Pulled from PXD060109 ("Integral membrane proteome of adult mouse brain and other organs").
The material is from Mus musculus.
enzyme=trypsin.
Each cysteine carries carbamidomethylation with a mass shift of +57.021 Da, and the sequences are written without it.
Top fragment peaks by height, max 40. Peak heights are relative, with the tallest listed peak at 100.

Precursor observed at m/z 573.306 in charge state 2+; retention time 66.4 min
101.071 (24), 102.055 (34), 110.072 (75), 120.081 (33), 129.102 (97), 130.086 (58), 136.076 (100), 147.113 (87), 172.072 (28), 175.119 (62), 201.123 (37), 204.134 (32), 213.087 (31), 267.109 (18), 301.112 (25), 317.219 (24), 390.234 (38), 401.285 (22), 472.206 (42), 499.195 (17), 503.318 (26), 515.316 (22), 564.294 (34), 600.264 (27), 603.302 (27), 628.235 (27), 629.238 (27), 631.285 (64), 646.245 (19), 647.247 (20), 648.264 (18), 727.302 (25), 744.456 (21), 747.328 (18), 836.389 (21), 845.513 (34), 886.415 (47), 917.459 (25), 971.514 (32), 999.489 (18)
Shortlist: none found
Precursor neutral mass: 1144.597 Da